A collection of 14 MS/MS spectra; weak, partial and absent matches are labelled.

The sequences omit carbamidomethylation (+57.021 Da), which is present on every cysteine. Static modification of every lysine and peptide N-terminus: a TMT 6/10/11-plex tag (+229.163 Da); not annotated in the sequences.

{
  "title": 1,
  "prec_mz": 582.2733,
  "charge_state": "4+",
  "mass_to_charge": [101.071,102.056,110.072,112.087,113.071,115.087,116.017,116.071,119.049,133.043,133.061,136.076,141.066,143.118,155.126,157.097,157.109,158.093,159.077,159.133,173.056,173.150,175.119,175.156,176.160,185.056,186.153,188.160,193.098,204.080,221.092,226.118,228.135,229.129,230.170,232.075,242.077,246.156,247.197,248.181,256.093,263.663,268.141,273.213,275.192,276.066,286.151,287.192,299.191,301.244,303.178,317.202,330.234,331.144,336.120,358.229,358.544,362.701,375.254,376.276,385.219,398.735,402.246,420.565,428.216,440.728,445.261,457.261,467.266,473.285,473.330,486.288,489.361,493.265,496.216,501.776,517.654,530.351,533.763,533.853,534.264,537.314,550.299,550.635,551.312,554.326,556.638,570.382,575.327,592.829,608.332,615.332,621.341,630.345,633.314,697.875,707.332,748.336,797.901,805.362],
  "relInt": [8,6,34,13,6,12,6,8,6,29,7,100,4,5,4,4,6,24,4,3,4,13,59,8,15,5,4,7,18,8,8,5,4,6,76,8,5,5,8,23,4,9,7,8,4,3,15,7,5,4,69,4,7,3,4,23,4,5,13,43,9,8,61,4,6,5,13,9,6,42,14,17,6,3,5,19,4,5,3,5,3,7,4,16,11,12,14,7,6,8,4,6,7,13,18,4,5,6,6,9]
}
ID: unidentified

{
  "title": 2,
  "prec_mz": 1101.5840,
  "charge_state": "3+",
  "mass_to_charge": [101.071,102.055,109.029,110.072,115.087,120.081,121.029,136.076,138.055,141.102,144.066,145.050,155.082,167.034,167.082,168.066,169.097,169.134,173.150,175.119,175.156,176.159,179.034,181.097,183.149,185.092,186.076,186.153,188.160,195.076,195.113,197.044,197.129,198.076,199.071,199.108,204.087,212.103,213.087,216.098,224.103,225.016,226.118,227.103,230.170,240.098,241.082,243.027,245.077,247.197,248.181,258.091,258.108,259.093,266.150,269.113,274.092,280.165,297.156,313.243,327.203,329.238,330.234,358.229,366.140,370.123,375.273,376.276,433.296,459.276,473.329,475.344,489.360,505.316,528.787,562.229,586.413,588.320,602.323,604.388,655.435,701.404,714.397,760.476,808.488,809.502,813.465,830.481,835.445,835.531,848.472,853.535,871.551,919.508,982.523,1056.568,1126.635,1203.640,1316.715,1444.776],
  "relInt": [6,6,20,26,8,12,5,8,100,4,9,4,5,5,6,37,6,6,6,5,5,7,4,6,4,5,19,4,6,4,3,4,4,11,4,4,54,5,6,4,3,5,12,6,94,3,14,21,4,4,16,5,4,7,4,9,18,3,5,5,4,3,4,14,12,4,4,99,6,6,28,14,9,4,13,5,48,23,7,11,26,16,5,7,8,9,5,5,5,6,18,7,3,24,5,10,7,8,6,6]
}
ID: unassigned

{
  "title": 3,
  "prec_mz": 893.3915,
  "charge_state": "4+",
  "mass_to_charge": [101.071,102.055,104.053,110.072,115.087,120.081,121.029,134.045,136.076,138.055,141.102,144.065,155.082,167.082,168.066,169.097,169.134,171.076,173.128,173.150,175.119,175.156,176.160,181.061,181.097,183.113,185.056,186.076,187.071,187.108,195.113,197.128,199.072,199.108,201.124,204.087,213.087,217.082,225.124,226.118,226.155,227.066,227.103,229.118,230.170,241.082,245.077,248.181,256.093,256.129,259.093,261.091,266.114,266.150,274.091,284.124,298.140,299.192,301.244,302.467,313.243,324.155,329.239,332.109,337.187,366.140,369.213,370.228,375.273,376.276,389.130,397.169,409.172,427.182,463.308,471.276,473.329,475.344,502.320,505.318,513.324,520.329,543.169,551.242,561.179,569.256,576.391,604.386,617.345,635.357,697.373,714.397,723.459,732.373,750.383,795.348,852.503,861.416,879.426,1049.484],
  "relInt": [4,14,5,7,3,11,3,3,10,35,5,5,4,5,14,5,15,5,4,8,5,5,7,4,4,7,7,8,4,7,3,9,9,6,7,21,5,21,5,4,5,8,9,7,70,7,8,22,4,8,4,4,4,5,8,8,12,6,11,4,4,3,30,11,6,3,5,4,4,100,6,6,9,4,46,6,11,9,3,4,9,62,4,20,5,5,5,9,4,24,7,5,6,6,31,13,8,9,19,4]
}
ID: unassigned

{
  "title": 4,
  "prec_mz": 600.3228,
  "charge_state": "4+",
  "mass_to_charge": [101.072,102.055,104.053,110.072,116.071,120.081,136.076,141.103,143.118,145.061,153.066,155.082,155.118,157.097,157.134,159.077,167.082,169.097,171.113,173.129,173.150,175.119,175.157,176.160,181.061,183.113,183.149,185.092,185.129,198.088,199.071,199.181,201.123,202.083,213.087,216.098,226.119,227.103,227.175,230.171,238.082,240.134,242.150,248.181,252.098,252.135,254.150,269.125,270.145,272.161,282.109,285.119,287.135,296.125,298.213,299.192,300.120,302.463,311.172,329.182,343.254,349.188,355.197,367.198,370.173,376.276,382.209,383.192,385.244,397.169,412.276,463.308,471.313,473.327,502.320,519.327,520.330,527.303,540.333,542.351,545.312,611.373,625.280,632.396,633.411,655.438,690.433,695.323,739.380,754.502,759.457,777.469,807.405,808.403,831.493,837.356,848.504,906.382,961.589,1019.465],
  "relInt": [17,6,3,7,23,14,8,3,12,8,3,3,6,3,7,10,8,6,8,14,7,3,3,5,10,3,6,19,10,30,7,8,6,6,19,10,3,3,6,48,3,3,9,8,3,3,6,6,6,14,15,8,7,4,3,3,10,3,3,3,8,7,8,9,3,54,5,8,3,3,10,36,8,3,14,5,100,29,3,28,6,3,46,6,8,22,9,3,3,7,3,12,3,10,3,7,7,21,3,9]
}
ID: no confident match

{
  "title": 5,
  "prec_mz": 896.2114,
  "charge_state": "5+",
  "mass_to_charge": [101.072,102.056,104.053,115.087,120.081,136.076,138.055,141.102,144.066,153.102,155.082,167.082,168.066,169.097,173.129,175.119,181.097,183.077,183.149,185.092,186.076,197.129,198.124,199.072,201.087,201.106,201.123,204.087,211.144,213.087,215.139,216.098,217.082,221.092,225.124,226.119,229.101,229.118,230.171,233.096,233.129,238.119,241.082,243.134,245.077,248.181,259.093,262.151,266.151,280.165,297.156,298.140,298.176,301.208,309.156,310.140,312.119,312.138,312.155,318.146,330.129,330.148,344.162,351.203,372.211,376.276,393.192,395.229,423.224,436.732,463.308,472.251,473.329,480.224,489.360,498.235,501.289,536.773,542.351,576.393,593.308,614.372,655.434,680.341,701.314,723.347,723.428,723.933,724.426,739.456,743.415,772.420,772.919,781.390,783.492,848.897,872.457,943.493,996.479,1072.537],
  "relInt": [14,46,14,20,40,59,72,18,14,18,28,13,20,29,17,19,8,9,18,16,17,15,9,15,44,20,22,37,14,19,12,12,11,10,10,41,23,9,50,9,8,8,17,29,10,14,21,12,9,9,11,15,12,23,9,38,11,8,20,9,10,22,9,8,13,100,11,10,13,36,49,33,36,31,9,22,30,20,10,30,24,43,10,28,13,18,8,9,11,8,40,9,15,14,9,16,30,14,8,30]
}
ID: unidentified

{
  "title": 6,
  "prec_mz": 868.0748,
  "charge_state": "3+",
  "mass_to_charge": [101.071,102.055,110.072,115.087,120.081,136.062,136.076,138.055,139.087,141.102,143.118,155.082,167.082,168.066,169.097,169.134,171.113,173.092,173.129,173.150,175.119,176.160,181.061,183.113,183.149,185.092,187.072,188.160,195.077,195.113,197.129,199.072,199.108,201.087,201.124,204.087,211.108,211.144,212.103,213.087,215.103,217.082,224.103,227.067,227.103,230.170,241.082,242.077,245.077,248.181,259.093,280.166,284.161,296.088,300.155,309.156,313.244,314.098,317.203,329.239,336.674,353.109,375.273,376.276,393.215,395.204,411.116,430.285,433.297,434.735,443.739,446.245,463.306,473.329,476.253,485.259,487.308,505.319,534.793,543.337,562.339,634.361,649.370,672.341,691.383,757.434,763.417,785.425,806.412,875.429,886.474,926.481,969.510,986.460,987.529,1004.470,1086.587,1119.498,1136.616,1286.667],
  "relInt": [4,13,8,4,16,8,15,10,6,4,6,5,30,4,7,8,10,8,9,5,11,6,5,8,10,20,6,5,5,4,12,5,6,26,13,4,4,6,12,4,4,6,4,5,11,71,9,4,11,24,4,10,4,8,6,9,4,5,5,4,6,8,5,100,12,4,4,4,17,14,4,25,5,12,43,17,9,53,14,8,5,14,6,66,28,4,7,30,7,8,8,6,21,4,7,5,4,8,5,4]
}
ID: unidentified

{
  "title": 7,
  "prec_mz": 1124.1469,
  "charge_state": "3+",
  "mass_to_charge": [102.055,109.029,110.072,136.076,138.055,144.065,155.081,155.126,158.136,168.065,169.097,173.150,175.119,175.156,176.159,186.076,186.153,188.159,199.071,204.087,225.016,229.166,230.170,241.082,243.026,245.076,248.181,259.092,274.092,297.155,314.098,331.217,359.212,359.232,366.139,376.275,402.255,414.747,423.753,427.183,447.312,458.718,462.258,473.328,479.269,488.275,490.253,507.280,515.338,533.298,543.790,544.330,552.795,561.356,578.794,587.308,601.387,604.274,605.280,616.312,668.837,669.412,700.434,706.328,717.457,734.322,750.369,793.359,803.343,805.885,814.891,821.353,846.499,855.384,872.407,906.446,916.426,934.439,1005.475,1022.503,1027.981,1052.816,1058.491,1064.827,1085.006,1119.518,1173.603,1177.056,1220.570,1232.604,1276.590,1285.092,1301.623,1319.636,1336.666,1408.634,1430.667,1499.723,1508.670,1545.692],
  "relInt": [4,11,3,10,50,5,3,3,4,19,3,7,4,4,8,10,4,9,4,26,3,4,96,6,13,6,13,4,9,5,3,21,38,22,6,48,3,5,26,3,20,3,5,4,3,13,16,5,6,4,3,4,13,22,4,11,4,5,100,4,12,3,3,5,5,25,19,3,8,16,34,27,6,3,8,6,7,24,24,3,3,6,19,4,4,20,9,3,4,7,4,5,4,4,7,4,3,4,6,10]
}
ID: unassigned

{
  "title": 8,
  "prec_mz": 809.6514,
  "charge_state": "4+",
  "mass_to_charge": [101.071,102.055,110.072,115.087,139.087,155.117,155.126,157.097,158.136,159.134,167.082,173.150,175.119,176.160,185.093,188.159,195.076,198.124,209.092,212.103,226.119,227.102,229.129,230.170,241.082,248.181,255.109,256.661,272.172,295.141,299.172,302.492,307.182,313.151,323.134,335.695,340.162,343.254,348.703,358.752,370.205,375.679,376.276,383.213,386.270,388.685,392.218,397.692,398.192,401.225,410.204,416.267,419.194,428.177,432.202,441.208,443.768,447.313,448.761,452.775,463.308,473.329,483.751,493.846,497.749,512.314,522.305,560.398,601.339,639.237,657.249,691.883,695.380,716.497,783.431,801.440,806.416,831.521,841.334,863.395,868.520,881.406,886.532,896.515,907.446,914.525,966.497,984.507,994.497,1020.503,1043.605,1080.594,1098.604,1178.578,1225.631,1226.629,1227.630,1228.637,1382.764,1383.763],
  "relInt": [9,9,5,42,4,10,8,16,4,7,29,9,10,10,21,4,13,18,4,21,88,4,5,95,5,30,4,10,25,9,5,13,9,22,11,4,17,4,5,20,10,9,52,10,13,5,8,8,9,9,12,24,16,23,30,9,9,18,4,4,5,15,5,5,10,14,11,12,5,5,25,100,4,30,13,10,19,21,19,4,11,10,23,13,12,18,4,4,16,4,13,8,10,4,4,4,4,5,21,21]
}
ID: no reliable match

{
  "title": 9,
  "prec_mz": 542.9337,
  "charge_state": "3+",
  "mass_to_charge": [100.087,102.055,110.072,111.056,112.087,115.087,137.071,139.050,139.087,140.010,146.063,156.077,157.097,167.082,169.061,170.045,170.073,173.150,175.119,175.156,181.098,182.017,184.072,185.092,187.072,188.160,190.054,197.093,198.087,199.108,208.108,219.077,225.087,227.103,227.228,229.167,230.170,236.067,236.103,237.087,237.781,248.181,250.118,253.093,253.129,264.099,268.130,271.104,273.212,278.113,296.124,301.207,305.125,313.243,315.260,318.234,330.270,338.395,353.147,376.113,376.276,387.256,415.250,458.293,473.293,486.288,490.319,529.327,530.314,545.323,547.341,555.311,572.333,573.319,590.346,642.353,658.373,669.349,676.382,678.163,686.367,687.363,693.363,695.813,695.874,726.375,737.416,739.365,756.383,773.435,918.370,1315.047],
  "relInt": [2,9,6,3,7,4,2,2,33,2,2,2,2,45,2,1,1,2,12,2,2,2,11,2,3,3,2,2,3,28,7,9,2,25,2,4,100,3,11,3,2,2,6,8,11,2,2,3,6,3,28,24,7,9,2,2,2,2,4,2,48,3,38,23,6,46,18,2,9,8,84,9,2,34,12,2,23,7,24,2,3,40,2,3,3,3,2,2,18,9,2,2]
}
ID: ANASNS[Phospho]PEGNK (0.99)
Elemental formula: C58[13C]8H110N17[15N]2O26P
Backbone bonds with an ion: 10 of 10
Order taken from the database: none
Peak assignments: Imm-E (102.055), int. EG-H2O (169.061), int. EG (187.072), int. PE-CO (199.108), int. PE (227.103), intact tag (230.170), a1 (273.212), b1 (301.207), y1 (376.276), a2 (387.256), b2 (415.250), a3 (458.293), y2-NH3 (473.293), b3 (486.288), y2 (490.319), y3-H2O (529.327), y3-NH3 (530.314), a4 (545.323), y3 (547.341), b4-H2O (555.311), b4 (573.319), y4-H2O (658.373), b5-H2O (669.349), y4 (676.382), b5 (687.363), b6-H3PO4 (756.383), y5 (773.435)

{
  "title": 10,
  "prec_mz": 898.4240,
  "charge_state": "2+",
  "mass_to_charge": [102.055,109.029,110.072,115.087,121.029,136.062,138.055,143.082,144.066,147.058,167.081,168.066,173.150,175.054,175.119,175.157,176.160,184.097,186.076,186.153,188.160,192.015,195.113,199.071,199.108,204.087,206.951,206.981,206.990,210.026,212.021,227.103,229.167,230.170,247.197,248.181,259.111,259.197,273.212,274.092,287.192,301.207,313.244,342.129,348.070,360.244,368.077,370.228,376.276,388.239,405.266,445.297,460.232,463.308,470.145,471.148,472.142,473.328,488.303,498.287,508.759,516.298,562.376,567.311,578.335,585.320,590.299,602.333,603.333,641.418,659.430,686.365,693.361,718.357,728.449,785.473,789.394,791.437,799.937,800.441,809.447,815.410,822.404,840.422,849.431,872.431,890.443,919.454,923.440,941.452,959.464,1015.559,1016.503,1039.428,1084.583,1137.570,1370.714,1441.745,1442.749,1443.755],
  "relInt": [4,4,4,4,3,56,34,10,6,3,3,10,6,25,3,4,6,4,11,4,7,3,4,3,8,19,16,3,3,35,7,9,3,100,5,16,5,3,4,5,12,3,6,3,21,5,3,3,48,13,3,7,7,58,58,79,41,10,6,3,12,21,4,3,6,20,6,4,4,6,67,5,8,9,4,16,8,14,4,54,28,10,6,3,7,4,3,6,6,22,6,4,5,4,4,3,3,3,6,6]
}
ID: GTQS[Phospho]TEGS[Phospho]PVSK (0.65); else GTQST[Phospho]EGS[Phospho]PVSK (0.25)
The site of the modification is ambiguous.
Peak assignments under the best match: Imm-E (102.055), intact tag (230.170), a1 (259.197), b1 (287.192), a2 (360.244), b2-H2O (370.228), y1 (376.276), b2 (388.239), y2-H2O (445.297), y2 (463.308), a3 (488.303), b3-H2O (498.287), b3 (516.298), y3 (562.376), b4-H3PO4 (585.320), y4-H2O (641.418), y4 (659.430), b5-H3PO4 (686.365), y5-H3PO4 (728.449), y6-H3PO4 (785.473), b6-H3PO4 (815.410), parent-H3PO4++ (849.431), b7-H3PO4 (872.431), y8-H3PO4 (1015.559), b8-H3PO4 (1039.428)

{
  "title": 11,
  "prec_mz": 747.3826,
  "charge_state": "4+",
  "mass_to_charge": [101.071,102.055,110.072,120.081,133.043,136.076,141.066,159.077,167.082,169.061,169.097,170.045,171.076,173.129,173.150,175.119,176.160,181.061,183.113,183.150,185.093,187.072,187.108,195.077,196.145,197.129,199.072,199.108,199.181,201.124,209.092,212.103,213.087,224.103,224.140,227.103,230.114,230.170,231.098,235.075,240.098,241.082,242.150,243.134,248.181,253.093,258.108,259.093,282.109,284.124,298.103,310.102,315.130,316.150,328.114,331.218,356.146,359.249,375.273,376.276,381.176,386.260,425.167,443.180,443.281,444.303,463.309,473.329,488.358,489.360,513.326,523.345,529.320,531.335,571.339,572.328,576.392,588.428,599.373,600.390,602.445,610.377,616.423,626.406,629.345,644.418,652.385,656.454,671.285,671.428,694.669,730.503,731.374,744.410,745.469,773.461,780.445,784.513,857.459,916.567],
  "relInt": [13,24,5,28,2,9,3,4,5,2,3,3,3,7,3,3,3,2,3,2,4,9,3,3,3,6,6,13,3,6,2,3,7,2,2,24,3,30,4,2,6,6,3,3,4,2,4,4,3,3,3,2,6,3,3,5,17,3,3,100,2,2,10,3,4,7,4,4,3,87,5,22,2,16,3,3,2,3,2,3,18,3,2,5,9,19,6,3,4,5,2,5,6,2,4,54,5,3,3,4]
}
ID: no reliable match

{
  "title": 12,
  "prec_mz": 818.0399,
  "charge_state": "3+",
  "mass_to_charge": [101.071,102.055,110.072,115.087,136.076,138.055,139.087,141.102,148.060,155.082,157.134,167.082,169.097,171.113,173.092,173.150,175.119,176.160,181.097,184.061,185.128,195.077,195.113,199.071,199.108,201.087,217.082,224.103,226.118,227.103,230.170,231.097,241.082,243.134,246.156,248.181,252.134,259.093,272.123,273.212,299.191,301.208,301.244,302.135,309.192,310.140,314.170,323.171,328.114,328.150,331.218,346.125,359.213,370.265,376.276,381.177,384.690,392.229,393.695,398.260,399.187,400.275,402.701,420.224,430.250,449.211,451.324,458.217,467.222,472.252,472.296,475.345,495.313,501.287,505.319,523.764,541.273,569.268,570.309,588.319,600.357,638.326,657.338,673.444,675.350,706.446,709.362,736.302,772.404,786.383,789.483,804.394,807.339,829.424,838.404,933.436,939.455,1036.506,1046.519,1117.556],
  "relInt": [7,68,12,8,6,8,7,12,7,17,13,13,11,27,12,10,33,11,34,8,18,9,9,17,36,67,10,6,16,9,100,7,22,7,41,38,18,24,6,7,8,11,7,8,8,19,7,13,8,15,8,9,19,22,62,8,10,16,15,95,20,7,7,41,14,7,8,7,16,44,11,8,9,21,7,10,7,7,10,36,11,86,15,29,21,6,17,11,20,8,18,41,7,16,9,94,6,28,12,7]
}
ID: AEASSEELAEAPTEAPS[Phospho]PEAR selected as M+1 (0.99)
Elemental formula: C96[13C]4H161N25[15N]O43P
Backbone bonds with an ion: 14 of 20
Order taken from the database: E10-E14, P16-S17, P18-E19
Peak assignments: Imm-E (102.055), y1 (175.119), intact tag (230.170), y2 (246.156), int. AEA (272.123), a1 (273.212), b1 (301.208), int. TEA (302.135), int. PTE-H2O (310.140), int. ELA (314.170), int. SEE-H2O (328.114), int. PTE (328.150), int. SEE (346.125), int. EAPT (399.187), b2 (430.250), y4 (472.252), b3 (501.287), y5-H3PO4 (541.273), b4-H2O (570.309), b4 (588.319), y6-H3PO4 (638.326), b5-H2O (657.338), b5 (675.350), y7-H3PO4 (709.362), y6 (736.302), b6-H2O (786.383), b6 (804.394), y7 (807.339), y8-H3PO4 (838.404), b7 (933.436), y9-H3PO4 (939.455), y10-H3PO4 (1036.506), b8 (1046.519), b9 (1117.556)

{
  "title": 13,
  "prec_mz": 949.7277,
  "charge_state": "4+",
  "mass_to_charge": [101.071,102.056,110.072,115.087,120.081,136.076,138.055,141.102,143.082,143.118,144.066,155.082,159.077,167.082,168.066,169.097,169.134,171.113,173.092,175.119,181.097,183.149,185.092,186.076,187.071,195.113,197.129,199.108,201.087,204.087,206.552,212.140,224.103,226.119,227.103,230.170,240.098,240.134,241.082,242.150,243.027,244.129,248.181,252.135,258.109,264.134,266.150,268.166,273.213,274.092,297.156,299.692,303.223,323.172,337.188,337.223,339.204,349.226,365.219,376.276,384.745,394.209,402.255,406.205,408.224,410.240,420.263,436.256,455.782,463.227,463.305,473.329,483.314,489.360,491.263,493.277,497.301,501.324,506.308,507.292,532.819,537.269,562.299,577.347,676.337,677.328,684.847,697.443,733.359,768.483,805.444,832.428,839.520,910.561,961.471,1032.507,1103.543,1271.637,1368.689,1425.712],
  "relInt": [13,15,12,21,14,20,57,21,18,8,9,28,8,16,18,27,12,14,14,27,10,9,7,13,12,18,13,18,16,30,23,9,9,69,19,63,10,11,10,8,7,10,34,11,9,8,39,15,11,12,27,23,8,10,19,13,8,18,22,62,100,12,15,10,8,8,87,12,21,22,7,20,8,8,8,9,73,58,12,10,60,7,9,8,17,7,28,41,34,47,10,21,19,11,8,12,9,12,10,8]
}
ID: none found

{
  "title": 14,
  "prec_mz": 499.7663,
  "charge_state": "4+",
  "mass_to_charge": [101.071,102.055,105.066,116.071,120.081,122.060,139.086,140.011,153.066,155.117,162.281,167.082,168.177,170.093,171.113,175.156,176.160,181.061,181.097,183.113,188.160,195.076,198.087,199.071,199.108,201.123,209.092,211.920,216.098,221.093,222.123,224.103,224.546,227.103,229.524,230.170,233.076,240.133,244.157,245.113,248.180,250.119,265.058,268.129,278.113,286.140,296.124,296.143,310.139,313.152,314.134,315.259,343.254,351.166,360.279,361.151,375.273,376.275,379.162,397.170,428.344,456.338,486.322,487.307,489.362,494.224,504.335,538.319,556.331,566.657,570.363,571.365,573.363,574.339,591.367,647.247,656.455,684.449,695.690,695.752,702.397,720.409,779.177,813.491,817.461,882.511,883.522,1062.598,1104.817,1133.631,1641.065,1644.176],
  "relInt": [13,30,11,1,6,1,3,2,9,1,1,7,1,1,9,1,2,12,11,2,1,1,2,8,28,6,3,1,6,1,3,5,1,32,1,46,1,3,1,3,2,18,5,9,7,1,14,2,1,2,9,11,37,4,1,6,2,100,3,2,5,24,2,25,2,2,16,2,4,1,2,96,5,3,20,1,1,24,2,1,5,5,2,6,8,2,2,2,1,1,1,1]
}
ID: no confident match

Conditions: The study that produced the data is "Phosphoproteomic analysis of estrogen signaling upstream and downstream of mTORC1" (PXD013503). The specimen is from Homo sapiens. The data come from Q Exactive.